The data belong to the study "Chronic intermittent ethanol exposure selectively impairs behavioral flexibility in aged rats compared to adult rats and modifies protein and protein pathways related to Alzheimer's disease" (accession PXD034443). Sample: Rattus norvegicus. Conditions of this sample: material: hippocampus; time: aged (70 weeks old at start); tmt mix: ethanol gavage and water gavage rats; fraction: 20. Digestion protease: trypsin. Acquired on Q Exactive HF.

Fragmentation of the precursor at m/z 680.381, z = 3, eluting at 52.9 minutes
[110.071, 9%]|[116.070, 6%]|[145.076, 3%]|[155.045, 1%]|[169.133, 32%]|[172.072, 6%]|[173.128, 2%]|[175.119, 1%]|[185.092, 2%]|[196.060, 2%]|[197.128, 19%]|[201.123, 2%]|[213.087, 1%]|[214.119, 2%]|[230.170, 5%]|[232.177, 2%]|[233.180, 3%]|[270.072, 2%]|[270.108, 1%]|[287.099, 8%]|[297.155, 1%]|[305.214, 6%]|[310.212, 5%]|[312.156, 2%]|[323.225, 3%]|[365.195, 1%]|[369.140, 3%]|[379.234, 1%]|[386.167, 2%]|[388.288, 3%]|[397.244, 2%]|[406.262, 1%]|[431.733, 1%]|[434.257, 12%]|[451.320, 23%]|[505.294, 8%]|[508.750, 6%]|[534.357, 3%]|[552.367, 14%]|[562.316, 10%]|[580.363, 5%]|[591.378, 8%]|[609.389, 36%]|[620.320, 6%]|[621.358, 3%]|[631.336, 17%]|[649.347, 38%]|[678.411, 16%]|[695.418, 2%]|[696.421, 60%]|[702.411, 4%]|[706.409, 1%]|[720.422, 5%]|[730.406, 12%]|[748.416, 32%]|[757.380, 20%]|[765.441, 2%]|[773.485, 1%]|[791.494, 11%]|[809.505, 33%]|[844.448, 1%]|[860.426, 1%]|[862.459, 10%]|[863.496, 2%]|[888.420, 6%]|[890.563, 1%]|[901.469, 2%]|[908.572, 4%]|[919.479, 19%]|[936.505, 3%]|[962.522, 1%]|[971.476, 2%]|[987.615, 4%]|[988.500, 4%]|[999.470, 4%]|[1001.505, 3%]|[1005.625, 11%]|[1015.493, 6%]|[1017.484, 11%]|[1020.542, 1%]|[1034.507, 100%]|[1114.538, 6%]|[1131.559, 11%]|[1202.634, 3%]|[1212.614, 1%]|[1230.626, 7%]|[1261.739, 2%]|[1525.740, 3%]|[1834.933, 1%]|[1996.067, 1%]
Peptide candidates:
#1 [TMTpro]-EAGSVNGDPVLSGTK[TMTpro]: almost certain, 99%
PTMs: a TMTpro tag on the N-terminus and a TMTpro tag on K15
Formula: C75[13C]14H149N19[15N]4O30
Calculated mass: 2038.1192 Da
Bonds covered: 14 of 14
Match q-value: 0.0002
Neutral mass: 2038.121 Da
Stretches of unproven order: none
Fragment annotation:
169.133,internal PV-CO
172.072,internal NG
173.128,internal LS-CO
185.092,internal DP-CO
197.128,internal PV
201.123,internal LS
213.087,internal DP
214.119,internal VN
270.108,internal GDP
287.099,internal NGD
305.214,tag ion
310.212,internal PVL
312.156,internal DPV
386.167,internal VNGD
397.244,internal PVLS
406.262,a1
434.257,b1
451.320,y1
505.294,b2
534.357,y2-H2O
552.367,y2
562.316,b3
591.378,y3-H2O
609.389,y3
631.336,b4-H2O
649.347,b4
678.411,y4-H2O
696.421,y4
720.422,a5
730.406,b5-H2O
748.416,b5
791.494,y5-H2O
809.505,y5
844.448,b6-H2O
862.459,b6
890.563,y6-H2O
901.469,b7-H2O
908.572,y6
919.479,b7
987.615,y7-H2O
1005.625,y7
1017.484,b8-NH3
1034.507,b8
1114.538,b9-NH3
1131.559,b9
1202.634,a10
1212.614,b10-H2O
1230.626,b10